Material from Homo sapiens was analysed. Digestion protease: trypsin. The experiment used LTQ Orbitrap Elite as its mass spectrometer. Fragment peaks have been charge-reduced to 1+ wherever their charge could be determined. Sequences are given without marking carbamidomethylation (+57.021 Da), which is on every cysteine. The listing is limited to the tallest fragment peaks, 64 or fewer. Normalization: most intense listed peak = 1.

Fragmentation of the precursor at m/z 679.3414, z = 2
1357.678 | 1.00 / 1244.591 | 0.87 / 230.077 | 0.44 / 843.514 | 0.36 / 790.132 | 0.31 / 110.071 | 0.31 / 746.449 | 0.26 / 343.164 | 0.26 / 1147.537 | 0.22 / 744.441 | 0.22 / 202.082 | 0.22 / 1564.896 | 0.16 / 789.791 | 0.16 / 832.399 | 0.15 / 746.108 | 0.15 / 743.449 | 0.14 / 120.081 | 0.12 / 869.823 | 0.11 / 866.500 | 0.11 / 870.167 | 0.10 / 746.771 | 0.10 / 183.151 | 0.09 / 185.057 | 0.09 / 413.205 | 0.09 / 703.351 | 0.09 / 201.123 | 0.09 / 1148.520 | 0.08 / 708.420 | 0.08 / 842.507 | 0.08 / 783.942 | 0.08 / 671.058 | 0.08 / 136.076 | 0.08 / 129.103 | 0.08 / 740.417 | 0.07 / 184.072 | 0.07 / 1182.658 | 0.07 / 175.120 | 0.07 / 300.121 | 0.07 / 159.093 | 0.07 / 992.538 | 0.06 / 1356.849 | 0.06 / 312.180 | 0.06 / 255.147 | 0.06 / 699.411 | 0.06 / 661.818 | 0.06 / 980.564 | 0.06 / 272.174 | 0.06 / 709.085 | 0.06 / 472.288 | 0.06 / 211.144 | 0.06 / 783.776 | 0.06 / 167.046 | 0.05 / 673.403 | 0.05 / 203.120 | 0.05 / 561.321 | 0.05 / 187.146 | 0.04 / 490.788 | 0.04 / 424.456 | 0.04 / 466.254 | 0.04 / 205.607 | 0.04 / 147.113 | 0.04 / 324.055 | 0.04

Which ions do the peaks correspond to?
175.120 [y1]; 312.180 [y2]; 703.351 [y5]; 832.399 [y6]; 1147.537 [y9]; 1244.591 [y10]; 211.144 [b2]; 413.205 [b4]; 183.151 [a2]; 1357.678 [precursor]; 300.121 [int PSD]; 110.071 [immonium H]; 136.076 [immonium Y]

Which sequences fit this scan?
LPSDIEEYVHR
Confidence: 0.99
Other possibilities: n/a

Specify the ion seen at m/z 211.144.
The m/z 211.144 peak is b2, meaning the first 2 residues (LP), charge 1+.

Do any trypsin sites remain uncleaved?
No.

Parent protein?
ATP-dependent RNA helicase DDX3X (DDX3X, O00571), residues 518 to 528 (other genes whose proteins hold it: 1).